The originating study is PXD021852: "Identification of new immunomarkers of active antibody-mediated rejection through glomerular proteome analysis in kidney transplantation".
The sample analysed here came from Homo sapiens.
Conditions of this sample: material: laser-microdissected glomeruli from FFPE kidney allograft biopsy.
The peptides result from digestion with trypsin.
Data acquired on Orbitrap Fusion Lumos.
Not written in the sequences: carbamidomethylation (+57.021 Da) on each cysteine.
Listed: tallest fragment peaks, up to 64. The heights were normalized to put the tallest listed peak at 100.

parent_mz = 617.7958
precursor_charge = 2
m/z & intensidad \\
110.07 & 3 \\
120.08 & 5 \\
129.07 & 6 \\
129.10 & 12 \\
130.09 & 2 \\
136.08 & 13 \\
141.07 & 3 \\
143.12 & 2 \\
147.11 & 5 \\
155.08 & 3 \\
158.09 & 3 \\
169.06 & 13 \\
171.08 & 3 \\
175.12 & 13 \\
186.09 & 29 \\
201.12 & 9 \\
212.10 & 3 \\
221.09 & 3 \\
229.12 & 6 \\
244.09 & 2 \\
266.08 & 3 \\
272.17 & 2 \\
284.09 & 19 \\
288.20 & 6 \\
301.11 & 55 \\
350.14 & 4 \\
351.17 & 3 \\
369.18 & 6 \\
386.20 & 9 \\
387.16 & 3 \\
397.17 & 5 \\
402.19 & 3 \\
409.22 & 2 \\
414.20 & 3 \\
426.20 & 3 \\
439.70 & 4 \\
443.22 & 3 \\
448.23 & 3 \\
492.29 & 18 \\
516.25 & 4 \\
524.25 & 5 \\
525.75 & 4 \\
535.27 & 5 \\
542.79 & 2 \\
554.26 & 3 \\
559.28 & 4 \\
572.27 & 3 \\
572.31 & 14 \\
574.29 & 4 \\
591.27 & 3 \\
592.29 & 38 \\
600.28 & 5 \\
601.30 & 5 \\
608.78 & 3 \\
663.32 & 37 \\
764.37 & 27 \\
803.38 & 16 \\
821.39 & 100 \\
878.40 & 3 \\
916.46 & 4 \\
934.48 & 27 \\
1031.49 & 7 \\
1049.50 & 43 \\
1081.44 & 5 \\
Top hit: GQDLGTAGSCLR
P(correct): 99%
Chemical formula: C48H83N17O19S
Calculated monoisotopic mass: 1233.5772 Da
Precursor mass error: -0.1 ppm
Matched intensity: 76%
Measured neutral mass: 1233.577 Da
Order not fixed by the main ion series: G1-Q2
What each peak is:
| m/z | ion |
|---|---|
| 175.12 | y1 |
| 288.20 | y2 |
| 448.23 | y3 |
| 535.27 | y4 |
| 592.29 | y5 |
| 663.32 | y6 |
| 764.37 | y7 |
| 821.39 | y8 |
| 934.48 | y9 |
| 1049.50 | y10 |
| 186.09 | b2 |
| 301.11 | b3 |
| 414.20 | b4 |
| 572.27 | b6 |
| 803.38 | y8-H2O |
| 402.19 | y8-H2O++ |
| 916.46 | y9-H2O |
| 1031.49 | y10-H2O |
| 516.25 | y10-H2O++ |
| 169.06 | b2-NH3 |
| 284.09 | b3-NH3 |
| 397.17 | b4-NH3 |
| 554.26 | b6-H2O |
| 158.09 | a2 |
| 386.20 | a4 |
| 608.78 | precursor-H2O++ |
| 129.07 | internal-AG |
| 201.12 | internal-DL-CO |
| 229.12 | internal-DL |
| 244.09 | internal-QD |